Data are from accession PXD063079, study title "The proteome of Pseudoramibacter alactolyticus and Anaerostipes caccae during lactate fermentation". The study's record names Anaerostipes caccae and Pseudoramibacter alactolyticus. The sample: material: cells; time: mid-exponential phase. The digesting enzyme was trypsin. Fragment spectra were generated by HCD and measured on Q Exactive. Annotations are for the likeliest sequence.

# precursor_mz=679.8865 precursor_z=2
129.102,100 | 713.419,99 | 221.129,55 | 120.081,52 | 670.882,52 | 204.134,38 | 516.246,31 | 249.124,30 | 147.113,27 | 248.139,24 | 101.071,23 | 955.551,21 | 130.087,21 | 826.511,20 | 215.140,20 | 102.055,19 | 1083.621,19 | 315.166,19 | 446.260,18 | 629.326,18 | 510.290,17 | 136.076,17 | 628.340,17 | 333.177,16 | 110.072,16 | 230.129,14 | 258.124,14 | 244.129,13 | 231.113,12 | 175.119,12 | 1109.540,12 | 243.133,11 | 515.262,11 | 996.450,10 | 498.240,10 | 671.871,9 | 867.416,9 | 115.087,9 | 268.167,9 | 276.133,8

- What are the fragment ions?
  y1 +K: 147.113
y2 +G: 204.134
y3 +E: 333.177
y4 +L: 446.260
y7 +PGI: 713.419
y8 +I: 826.511
y9 +E: 955.551
y10 +K: 1083.621
b2 +QF: 276.133
y1-H2O: 129.102
y1-NH3: 130.087
y3-H2O: 315.166
b2-H2O: 258.124
b4-H2O: 515.262
b4-NH3: 516.246
b5-H2O: 628.340
b5-NH3: 629.326
a1: 101.071
a2: 248.139
precursor-H2O^2+: 670.882
internal EI-CO: 215.140
internal EI: 243.133
internal IPG: 268.167
internal PGILE: 510.290
immonium E: 102.055
immonium F: 120.081

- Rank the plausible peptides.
  QFKEIPGILEGK (prob. 0.99)

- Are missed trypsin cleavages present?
  1, after K3.

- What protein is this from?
  Putative K(+)-stimulated pyrophosphate-energized sodium pump (hppA, B0M926, Anaerostipes caccae), residues 533 to 544.